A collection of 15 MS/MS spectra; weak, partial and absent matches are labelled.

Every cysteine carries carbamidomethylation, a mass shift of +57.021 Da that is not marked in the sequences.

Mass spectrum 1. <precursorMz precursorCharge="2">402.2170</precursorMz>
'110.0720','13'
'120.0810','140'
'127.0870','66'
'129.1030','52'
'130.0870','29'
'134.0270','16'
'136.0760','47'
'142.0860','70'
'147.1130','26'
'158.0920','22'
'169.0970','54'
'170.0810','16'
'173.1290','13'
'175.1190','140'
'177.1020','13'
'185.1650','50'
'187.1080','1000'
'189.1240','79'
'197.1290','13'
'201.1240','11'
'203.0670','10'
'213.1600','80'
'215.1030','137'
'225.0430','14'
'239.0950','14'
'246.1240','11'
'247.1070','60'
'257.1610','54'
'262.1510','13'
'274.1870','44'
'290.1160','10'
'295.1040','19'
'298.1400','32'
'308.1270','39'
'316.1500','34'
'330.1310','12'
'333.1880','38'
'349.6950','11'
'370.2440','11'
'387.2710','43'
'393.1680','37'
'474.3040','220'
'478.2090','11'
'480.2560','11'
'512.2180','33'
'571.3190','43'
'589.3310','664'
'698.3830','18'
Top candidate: DVDSIVR, likely, 80%
Precursor neutral mass: 802.419 Da
Annotated peaks: y1-NH3 = 158.0920; int(SI-CO) = 173.1290; y1 = 175.1190; int(IV-CO) = 185.1650; a2 = 187.1080; int(SI) = 201.1240; int(DS) = 203.0670; int(IV) = 213.1600; b2 = 215.1030; y2-NH3 = 257.1610; y2 = 274.1870; int(DSI-H2O) = 298.1400; int(DSI) = 316.1500; b3 = 330.1310; y3-NH3 = 370.2440; y3 = 387.2710; y4 = 474.3040; y5-H2O = 571.3190; y5 = 589.3310

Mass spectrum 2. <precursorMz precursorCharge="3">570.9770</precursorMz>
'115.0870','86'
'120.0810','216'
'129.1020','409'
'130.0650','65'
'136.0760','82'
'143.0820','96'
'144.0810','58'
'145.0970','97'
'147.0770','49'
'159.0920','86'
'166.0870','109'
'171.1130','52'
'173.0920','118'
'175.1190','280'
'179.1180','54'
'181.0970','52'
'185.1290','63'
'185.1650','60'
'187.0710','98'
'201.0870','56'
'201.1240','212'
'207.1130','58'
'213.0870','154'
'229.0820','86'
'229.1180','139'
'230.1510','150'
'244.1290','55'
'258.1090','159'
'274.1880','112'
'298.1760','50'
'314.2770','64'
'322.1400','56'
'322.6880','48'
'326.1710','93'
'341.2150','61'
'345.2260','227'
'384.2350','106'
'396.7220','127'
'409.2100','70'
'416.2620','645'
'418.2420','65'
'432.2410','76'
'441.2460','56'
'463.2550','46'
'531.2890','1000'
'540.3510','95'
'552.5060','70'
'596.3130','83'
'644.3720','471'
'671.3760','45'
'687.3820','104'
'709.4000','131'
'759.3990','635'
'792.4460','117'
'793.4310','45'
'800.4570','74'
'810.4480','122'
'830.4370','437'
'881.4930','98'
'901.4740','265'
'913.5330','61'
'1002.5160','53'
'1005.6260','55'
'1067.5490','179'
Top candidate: VLLVEDDPWLGEAVR, toss-up, 60%
Precursor neutral mass: 1709.909 Da
Annotated peaks: imm(W) = 159.0920; y1 = 175.1190; a2 = 185.1650; int(GEA) = 258.1090; y2 = 274.1880; y6++ = 322.6880; y3 = 345.2260; y5 = 531.2890; y6 = 644.3720; b9 = 1067.5490

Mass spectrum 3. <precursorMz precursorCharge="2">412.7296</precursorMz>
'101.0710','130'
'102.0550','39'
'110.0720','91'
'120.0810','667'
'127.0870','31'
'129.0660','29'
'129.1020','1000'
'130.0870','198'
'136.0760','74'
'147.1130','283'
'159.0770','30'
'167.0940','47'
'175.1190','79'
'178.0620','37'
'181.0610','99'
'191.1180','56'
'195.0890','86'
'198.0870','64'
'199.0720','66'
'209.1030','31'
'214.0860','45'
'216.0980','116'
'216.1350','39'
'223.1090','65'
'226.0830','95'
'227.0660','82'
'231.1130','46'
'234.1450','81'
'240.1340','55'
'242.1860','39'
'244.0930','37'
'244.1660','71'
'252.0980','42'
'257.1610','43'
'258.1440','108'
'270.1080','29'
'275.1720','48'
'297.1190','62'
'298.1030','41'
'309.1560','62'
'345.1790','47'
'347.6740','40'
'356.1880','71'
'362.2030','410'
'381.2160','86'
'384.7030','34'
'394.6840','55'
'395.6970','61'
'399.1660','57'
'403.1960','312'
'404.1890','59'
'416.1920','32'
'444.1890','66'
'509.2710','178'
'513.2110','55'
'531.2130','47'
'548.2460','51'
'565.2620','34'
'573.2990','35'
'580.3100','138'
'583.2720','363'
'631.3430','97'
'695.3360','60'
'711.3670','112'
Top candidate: LKSDFSK, likely, 75%
Precursor neutral mass: 823.445 Da
Annotated peaks: imm(F) = 120.0810; y1-H2O = 129.1020; y1-NH3 = 130.0870; y1 = 147.1130; y2-H2O = 216.1350; y2 = 234.1450; b2 = 242.1860; y6-NH3++ = 347.6740; y6++ = 356.1880; y3 = 381.2160; y5-H2O = 565.2620; b5-H2O = 573.2990; y5 = 583.2720; y6 = 711.3670

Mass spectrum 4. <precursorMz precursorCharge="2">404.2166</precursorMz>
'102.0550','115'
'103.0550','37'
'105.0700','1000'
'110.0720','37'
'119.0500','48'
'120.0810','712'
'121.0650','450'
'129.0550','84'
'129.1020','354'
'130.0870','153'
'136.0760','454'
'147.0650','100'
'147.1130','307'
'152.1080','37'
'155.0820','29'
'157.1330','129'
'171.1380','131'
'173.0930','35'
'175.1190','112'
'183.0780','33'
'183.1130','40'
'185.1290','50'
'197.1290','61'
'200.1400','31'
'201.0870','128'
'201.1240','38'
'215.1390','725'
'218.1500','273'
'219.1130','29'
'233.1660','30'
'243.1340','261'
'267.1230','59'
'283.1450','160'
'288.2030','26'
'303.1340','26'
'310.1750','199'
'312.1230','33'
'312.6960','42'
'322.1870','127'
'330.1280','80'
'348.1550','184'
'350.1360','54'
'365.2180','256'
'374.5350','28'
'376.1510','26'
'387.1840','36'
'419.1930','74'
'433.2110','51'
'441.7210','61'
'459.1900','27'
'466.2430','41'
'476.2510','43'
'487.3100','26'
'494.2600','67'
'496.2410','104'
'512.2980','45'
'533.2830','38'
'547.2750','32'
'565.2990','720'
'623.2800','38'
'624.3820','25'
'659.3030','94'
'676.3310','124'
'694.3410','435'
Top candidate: LEAEFAK, near certain, 98%
Calculated mass: 806.4174 Da
Taxon: Burkholderia thailandensis
Precursor neutral mass: 806.419 Da
Annotated peaks: imm(E) = 102.0550; imm(F) = 120.0810; y1-H2O = 129.1020; y1-NH3 = 130.0870; y1 = 147.1130; int(EA-CO) = 173.0930; int(EA-H2O) = 183.0780; y2-H2O = 200.1400; int(EA) = 201.0870; y2-NH3 = 201.1240; a2 = 215.1390; y2 = 218.1500; int(FA) = 219.1130; b2 = 243.1340; int(EAE) = 330.1280; int(AEF) = 348.1550; y3 = 365.2180; int(AEFA) = 419.1930; y4-H2O = 476.2510; y4 = 494.2600; y5 = 565.2990; y6-H2O = 676.3310; y6 = 694.3410

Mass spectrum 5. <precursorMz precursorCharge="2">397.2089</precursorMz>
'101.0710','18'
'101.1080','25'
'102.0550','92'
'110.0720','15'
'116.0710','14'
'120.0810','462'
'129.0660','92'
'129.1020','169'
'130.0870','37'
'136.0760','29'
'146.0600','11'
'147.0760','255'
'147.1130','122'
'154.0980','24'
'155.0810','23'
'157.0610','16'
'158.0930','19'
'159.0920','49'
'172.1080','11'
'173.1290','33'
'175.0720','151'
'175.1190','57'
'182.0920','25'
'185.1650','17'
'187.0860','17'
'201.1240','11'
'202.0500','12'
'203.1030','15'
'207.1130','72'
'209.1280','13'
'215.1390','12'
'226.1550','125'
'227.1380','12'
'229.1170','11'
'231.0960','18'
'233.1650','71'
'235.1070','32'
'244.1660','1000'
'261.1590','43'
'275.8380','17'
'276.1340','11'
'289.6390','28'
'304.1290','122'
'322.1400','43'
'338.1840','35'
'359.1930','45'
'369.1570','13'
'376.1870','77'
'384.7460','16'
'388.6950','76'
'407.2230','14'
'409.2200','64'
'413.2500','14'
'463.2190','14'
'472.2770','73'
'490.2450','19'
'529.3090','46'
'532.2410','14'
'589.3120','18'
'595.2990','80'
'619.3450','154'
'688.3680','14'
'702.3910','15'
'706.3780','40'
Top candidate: unknown
Precursor neutral mass: 792.403 Da

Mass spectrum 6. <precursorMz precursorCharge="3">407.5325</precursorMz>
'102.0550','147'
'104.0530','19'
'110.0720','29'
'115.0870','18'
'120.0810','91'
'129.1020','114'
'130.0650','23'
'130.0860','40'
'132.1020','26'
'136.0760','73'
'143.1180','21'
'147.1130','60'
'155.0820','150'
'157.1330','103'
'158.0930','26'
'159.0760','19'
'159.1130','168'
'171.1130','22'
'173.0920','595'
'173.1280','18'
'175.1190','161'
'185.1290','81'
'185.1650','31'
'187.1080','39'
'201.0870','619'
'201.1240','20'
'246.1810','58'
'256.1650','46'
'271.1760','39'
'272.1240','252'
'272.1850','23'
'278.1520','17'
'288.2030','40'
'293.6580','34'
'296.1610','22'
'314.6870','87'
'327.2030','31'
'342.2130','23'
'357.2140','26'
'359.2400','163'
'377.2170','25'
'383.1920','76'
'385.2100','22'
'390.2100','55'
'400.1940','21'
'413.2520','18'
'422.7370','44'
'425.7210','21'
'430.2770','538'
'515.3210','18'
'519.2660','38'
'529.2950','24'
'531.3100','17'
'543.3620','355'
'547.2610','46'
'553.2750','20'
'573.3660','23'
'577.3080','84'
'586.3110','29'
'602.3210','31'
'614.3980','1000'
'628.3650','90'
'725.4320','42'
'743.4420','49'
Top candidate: no reliable match
Precursor neutral mass: 1219.576 Da

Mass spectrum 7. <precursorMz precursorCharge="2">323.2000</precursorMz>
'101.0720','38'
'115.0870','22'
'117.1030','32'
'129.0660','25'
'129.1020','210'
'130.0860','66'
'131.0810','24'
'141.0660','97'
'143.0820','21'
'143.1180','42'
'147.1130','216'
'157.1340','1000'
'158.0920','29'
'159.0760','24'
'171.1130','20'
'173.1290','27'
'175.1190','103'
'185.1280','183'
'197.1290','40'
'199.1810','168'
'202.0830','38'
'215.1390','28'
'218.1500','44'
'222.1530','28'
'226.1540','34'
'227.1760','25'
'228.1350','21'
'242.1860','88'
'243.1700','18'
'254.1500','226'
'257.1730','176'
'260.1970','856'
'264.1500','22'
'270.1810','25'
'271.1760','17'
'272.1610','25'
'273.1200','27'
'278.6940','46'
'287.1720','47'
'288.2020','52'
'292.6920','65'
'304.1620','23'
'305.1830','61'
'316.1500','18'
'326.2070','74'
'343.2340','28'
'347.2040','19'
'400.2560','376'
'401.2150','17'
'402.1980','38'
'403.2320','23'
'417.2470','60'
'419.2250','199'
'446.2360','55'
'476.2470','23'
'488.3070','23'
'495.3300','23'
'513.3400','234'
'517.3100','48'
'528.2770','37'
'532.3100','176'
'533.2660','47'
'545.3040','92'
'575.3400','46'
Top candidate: no confident match
Precursor neutral mass: 644.385 Da

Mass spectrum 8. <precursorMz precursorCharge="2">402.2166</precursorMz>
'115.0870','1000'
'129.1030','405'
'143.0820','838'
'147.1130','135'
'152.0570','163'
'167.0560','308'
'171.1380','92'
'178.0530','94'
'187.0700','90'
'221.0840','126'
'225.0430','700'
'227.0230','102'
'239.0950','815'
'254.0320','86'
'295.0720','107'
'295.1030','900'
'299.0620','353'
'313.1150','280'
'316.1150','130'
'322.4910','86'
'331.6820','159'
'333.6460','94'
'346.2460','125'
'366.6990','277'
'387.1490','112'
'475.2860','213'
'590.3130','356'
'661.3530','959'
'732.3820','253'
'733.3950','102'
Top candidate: AAADEAKK, near certain, 98%
Calculated mass: 802.4185 Da
Taxon: Burkholderia thailandensis
Precursor neutral mass: 802.419 Da
Annotated peaks: a2 = 115.0870; y1-H2O = 129.1030; b2 = 143.0820; y1 = 147.1130; int(AD) = 187.0700; int(ADE) = 316.1150; y3 = 346.2460; y7++ = 366.6990; int(AADE) = 387.1490; y4 = 475.2860; y5 = 590.3130; y6 = 661.3530; y7 = 732.3820

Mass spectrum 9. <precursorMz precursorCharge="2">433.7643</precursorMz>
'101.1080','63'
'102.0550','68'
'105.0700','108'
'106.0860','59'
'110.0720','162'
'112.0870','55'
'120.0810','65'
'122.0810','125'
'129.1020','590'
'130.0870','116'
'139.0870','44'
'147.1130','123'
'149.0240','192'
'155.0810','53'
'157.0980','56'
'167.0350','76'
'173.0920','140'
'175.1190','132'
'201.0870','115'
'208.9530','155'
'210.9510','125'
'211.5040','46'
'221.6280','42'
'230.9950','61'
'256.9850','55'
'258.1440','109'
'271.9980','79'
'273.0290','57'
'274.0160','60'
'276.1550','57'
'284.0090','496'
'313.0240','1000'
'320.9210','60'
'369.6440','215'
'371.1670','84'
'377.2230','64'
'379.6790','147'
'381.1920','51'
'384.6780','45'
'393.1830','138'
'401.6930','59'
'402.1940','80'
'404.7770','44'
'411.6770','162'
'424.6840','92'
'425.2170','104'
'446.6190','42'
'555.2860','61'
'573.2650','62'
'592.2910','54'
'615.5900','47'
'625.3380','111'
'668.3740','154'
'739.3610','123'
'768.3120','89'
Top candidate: none found
Precursor neutral mass: 865.514 Da

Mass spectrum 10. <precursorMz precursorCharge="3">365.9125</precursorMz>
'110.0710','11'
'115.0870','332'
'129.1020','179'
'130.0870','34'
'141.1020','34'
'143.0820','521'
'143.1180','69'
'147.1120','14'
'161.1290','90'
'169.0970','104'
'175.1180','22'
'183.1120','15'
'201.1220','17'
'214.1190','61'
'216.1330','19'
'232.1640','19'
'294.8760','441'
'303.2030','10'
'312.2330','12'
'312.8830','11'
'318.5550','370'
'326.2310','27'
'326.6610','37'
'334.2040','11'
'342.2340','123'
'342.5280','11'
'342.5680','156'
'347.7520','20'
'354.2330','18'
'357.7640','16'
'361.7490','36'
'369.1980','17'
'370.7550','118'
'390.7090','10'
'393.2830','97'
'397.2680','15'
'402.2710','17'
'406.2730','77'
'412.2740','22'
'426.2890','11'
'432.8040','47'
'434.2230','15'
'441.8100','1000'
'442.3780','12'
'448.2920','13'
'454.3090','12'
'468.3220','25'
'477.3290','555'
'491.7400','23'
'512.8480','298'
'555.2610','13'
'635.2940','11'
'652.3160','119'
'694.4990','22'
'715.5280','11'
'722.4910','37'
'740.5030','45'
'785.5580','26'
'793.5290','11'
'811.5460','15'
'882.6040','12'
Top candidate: no peptide assigned
Precursor neutral mass: 1094.716 Da

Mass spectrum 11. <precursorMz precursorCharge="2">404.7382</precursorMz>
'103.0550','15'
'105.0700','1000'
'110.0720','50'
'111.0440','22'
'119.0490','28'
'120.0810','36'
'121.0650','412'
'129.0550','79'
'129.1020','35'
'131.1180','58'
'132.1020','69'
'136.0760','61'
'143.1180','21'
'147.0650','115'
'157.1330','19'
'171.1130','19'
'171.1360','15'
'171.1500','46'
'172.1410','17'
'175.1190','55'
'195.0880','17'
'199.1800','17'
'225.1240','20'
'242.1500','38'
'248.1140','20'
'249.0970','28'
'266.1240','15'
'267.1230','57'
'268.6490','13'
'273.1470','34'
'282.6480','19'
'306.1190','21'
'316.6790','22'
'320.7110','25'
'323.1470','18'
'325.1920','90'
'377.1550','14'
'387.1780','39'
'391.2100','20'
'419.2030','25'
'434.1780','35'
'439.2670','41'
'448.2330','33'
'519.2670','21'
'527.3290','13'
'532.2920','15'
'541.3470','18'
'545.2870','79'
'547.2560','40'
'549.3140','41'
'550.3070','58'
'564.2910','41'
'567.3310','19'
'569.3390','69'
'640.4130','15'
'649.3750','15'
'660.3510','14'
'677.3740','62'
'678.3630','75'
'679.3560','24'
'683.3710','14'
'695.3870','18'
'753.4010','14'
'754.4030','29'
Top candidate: LQQHGLL, likely, 80%
Precursor neutral mass: 807.462 Da
Annotated peaks: imm(H) = 110.0720; y1 = 132.1020; b2-NH3 = 225.1240; b2 = 242.1500; b5++ = 282.6480; y4 = 439.2670; b5 = 564.2910; y5 = 567.3310; a6 = 649.3750; b6-NH3 = 660.3510; b6 = 677.3740; y6-NH3 = 678.3630; y6 = 695.3870

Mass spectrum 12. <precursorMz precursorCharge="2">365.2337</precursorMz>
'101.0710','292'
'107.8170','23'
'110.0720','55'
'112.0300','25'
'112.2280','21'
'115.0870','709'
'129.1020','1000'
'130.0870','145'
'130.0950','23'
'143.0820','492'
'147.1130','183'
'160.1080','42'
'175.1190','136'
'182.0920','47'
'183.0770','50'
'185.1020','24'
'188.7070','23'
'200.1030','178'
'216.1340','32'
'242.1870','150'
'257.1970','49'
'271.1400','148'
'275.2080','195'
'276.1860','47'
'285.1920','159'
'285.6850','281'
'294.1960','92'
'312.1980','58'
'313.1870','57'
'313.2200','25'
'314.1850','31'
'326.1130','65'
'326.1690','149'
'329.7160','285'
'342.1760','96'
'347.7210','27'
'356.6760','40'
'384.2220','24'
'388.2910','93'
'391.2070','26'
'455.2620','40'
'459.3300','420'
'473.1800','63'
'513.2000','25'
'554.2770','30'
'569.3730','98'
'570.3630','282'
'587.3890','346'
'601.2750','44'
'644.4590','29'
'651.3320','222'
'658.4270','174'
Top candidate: AAQALKK, very likely, 95%
Calculated mass: 728.4545 Da
Precursor neutral mass: 728.453 Da
Annotated peaks: imm(Q) = 101.0710; a2 = 115.0870; y1-H2O = 129.1020; y1-NH3 = 130.0870; b2 = 143.0820; y1 = 147.1130; int(AQ) = 200.1030; int(LK) = 242.1870; y2-H2O = 257.1970; b3 = 271.1400; y2 = 275.2080; y5-NH3++ = 285.6850; y5++ = 294.1960; int(QAL) = 313.1870; a4 = 314.1850; y6++ = 329.7160; b4 = 342.1760; int(AQAL) = 384.2220; y3 = 388.2910; b5 = 455.2620; y4 = 459.3300; y5-NH3 = 570.3630; y5 = 587.3890; y6 = 658.4270

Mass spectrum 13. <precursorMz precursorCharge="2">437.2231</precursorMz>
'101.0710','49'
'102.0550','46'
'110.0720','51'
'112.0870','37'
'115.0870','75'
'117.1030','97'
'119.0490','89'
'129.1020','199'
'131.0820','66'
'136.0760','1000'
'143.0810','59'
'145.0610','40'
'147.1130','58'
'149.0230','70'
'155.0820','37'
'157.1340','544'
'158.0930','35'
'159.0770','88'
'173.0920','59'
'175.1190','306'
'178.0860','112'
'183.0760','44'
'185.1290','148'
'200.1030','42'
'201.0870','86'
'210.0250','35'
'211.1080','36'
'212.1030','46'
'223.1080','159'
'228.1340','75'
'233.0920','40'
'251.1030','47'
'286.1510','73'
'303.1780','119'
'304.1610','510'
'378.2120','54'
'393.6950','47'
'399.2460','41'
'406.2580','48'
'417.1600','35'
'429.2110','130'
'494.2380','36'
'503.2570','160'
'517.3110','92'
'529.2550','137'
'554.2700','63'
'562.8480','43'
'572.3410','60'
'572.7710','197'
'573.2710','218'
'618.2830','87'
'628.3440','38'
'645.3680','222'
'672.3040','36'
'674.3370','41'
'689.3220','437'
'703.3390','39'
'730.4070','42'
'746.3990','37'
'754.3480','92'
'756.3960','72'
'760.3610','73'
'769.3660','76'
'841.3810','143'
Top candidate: LGAEQAER, likely, 70% or ALADADAAR, long shot, 5%
Another sequence also explains some of the peaks.
Precursor neutral mass: 872.432 Da
Annotated peaks (top candidate): imm(Q) = 101.0710; imm(E) = 102.0550; imm(R-NH3) = 112.0870; y1-NH3 = 158.0930; y1 = 175.1190; y2-H2O = 286.1510; y2 = 304.1610; y4 = 503.2570; y6 = 703.3390; y7 = 760.3610

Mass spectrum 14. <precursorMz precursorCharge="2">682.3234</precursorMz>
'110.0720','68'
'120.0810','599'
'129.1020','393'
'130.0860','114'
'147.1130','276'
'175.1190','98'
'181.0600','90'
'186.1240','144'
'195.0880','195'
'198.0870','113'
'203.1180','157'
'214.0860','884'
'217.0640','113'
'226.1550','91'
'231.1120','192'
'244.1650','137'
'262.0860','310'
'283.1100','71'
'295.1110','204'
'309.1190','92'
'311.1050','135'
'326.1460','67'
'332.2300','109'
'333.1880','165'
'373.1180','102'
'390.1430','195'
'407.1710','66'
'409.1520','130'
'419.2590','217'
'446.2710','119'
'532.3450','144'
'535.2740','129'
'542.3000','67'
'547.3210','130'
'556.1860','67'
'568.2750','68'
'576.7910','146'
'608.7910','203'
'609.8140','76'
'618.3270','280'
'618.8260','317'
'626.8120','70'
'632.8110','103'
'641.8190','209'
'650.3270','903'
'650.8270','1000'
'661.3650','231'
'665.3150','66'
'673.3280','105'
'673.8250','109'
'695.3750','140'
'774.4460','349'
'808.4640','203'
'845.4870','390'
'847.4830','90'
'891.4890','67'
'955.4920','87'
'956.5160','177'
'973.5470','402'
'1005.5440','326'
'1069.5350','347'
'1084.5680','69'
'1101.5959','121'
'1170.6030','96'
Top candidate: unassigned
Precursor neutral mass: 1362.632 Da

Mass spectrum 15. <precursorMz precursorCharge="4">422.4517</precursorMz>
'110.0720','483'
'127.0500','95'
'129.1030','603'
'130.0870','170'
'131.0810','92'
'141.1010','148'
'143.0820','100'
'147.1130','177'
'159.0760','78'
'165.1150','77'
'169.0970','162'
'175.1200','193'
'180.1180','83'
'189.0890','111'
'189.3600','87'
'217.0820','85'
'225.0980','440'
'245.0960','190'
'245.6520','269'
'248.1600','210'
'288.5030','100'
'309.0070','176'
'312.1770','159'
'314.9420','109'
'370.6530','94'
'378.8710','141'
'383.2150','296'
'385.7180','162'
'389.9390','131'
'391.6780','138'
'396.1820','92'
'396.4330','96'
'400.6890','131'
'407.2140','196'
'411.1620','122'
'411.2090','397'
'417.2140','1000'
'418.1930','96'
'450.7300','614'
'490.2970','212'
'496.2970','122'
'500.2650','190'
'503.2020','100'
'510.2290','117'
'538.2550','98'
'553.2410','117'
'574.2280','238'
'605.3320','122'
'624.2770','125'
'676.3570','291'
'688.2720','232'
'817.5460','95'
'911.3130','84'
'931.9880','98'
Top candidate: no confident match
Precursor neutral mass: 1685.778 Da

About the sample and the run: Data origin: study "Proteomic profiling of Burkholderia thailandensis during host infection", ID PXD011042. Species in the dataset: Homo sapiens and Burkholderia thailandensis. The proteins were cleaved with trypsin. Recorded on Q Exactive.